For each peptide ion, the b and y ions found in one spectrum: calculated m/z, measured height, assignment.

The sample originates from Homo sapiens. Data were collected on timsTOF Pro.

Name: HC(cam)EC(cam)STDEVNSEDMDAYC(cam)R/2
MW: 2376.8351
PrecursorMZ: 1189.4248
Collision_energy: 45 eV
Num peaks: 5
427.139 100 b3
684.277 100 y5
815.317 90 y6
1118.388 30 b9
1359.530 83 y11

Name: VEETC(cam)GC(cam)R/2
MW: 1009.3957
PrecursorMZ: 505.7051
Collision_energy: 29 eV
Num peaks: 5
229.118 100 b2
552.202 54 y4
653.249 58 y5
782.292 52 y6
911.335 52 y7

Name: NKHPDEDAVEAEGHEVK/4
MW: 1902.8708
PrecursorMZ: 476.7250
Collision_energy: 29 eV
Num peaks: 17
375.224 39 y3
380.204 76 b3
385.196 60 y7++
418.680 68 b7++
454.199 78 b8++
512.283 100 y4
668.294 45 b12++
698.347 78 y6
714.318 32 y13++
765.334 38 b14++
769.384 62 y7
836.353 47 b7
879.390 60 b16++
898.427 49 y8
907.390 74 b8
997.495 10 y9
1006.459 43 b9

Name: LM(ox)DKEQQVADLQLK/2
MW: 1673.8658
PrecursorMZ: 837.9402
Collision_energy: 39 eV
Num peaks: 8
388.255 53 y3
501.340 64 y4
616.366 52 y5
633.291 67 b5
687.404 32 y6
988.477 58 b8
1042.589 53 y9
1174.541 100 b10

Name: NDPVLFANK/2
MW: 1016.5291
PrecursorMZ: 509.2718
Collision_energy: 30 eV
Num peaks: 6
261.156 61 y2
327.130 79 b3
479.261 92 y4
592.345 100 y5
691.414 40 y6
788.466 43 y7

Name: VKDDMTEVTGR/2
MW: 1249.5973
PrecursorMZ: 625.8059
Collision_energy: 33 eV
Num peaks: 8
458.225 68 b4
561.299 43 y5
662.347 71 y6
793.387 57 y7
908.414 16 y8
918.424 62 b8
1023.441 100 y9
1151.536 52 y10

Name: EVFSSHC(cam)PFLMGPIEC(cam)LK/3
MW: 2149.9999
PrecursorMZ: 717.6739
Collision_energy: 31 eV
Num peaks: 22
380.207 100 y6++
420.228 72 y3
530.780 65 y9++
546.234 99 b9++
549.270 84 y4
602.776 98 b10++
604.314 65 y10++
662.354 50 y5
668.297 82 b11++
687.310 54 b6
759.407 58 y6
816.428 47 y7
847.340 96 b7
888.418 83 y15++
947.469 69 y8
961.952 75 y16++
1011.486 83 y17++
1060.553 7 y9
1091.462 64 b9
1204.546 44 b10
1304.674 38 y11
1392.608 72 b12

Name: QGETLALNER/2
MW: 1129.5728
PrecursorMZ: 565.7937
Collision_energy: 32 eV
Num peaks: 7
418.204 52 y3
531.289 42 y4
602.326 100 y5
715.410 32 y6
816.457 41 y7
945.500 3 y8
1002.521 29 y9

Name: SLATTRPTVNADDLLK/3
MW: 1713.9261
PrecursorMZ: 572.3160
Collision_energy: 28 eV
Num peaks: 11
260.197 25 y2
373.208 51 b4
373.281 49 y3
603.335 41 y5
621.346 46 y11++
671.870 38 y12++
722.394 83 y13++
757.912 100 y14++
788.415 24 y7
988.531 26 y9
1085.584 17 y10